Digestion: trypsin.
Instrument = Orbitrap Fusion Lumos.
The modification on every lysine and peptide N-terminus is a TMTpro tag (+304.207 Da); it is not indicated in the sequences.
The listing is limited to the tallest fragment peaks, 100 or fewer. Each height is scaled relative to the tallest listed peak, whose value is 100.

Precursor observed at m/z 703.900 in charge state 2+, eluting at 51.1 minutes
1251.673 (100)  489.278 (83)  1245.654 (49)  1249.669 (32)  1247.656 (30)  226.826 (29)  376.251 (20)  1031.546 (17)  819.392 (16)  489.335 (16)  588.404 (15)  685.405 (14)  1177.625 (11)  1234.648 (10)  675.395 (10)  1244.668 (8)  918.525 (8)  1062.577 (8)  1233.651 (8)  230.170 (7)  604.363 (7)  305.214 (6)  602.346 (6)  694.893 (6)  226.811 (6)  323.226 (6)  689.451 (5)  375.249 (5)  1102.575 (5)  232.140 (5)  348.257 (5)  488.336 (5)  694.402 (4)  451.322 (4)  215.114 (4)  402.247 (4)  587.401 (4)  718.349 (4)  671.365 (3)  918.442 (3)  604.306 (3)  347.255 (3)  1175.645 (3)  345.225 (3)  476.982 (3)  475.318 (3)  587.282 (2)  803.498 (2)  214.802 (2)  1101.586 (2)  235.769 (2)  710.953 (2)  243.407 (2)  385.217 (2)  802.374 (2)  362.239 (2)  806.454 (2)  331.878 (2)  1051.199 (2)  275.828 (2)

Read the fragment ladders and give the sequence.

Precursor m/z 703.900, charge 2+, neutral mass 1405.785 Da.

From a start of water plus a proton (19.018), the y ions read from the C-terminal end:
y2 232.140: +213.122 = a gap that could be G + R, or N + V
y3 345.225: +113.085 = L/I
y4 402.247: +57.022 = G
y5 489.278: +87.031 = S
y6 604.306: +115.028 = D
y 718.349: +114.043 = a mass that would fit N, or G + G
y 819.392: +101.043 = T
y 1031.546: +212.154 = a gap that could be L/I + V
Going from the last y ion to the whole peptide (MH+): 375.25 = A with the terminal +304.21

Take a proton (1.007) as the start and read the b series from the N-terminus:
b1 376.251: +375.244 = A with the terminal +304.21
b2 489.335: +113.084 = L/I
b3 588.404: +99.069 = V
b4 689.451: +101.047 = T
b 803.498: +114.047 = a mass that would fit N, or G + G
b 918.525: +115.027 = D
b 1062.577: +144.052 = a gap that could be G + S
b 1175.645: +113.068 = L/I
Taking water and the last b ion from MH+ leaves 213.14 = a gap that could be G + R

Reading, N- to C-terminus: ALVT<114.047>DSGL<213.122> (unresolved stretches are given as masses). Leu and Ile weigh the same, so both are written L.

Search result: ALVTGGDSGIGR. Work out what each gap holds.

114.047 = GG (calculated 114.043)
213.122 = GR (calculated 213.123)
The whole peptide comes to 1405.785 Da, against 1405.785 measured.

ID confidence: 99%
Fragment assignments: 215.114 (y2-17) | 232.140 (y2) | 305.214 (cleaved tag) | 345.225 (y3) | 348.257 (a1) | 376.251 (b1) | 385.217 (y4-17) | 402.247 (y4) | 489.278 (y5) | 489.335 (b2) | 587.282 (y6-17) | 588.404 (b3) | 604.306 (y6) | 689.451 (b4) | 694.893 (precursor-18^2+) | 718.349 (y8) | 802.374 (y9-17) | 803.498 (b6) | 819.392 (y9) | 918.525 (b7) | 1031.546 (y11) | 1062.577 (b9) | 1175.645 (b10)